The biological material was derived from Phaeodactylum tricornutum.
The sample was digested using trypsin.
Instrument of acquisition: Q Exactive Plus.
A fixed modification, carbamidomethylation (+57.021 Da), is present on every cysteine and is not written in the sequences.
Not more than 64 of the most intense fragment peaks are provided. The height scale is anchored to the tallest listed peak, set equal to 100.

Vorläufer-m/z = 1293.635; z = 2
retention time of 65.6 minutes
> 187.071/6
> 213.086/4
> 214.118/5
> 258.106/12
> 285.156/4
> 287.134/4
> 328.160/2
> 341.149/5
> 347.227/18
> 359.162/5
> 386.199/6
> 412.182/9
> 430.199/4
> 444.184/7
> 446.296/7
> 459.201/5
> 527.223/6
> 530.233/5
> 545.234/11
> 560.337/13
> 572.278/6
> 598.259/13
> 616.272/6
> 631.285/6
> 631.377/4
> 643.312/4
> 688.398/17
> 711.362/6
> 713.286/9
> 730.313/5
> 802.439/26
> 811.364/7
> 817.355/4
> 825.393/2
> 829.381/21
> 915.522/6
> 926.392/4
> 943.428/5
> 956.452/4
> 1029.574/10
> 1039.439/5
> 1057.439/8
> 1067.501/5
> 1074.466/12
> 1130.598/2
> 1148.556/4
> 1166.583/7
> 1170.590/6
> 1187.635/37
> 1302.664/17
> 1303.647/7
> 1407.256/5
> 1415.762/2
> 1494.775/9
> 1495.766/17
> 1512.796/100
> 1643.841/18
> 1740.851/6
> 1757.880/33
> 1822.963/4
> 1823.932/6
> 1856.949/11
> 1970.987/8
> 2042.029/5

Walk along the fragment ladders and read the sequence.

Precursor at m/z 1293.635 and 2+, hence neutral mass 2585.255 Da.

We read the y series from the C-terminus, starting from water plus a proton (19.018):
y ion 347.227: +328.209 = residues left unassigned
y ion 446.296: +99.069 = V
y ion 560.337: +114.041 = N
y ion 631.377: +71.040 = A
y ion 688.398: +57.021 = G
y ion 802.439: +114.041 = N
y ion 915.522: +113.083 = L/I
y ion 1029.574: +114.052 = N
y ion 1187.635: +158.061 = possibly A + S, or G + T
y ion 1302.664: +115.029 = D
y ion 1512.796: +210.132 = possibly L/I + P
y ion 1643.841: +131.045 = M
y ion 1757.880: +114.039 = N
y ion 1856.949: +99.069 = V
y ion 1970.987: +114.038 = N
y ion 2042.029: +71.042 = A
Gap between the last y ion and the whole peptide (MH+): 544.23 = residues left unassigned

The b ions, taken from the N-terminus, build up from a proton (1.007):
b ion 187.071: +186.064 = possibly W, or A + D, or E + G
b ion 258.106: +71.035 = A
b ion 444.184: +186.078 = W
b ion 545.234: +101.050 = T
b ion 616.272: +71.038 = A
b ion 730.313: +114.041 = N
b ion 829.381: +99.068 = V
b ion 943.428: +114.047 = N
b ion 1074.466: +131.038 = M

Reading, N- to C-terminus: [gap 186.064]AWTANVNM[gap 210.132]D[gap 158.061]NLNGANV[gap 328.209] (unresolved stretches are given as masses). Each L may be isoleucine.

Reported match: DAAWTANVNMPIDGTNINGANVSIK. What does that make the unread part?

The gap of 186.064 is DA, calculated 186.064.
The gap of 210.132 is PI, calculated 210.137.
The gap of 158.061 is GT, calculated 158.069.
The gap of 328.209 is SIK, calculated 328.211.
Total: 2585.254 Da calculated, 2585.255 Da from the precursor.

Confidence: 99%
Labelled peaks: y3+ at 347.227, y4+ at 446.296, y5+ at 560.337, y6+ at 631.377, y7+ at 688.398, y8+ at 802.439, y9+ at 915.522, y10+ at 1029.574, y12+ at 1187.635, y13+ at 1302.664, y15+ at 1512.796, y16+ at 1643.841, y17+ at 1757.880, y18+ at 1856.949, y19+ at 1970.987, y20+ at 2042.029, b2+ at 187.071, b3+ at 258.106, b4+ at 444.184, b5+ at 545.234, b6+ at 616.272, b7+ at 730.313, b8+ at 829.381, b9+ at 943.428, b10+ at 1074.466, y15-H2O+ at 1494.775, y15-NH3+ at 1495.766, y17-NH3+ at 1740.851, b5-H2O+ at 527.223, b6-H2O+ at 598.259, b7-NH3+ at 713.286, b8-H2O+ at 811.364, b9-NH3+ at 926.392, b10-NH3+ at 1057.439, int. NV at 214.118, int. ANV at 285.156, int. TAN at 287.134, int. NVN at 328.160, int. NVNM at 459.201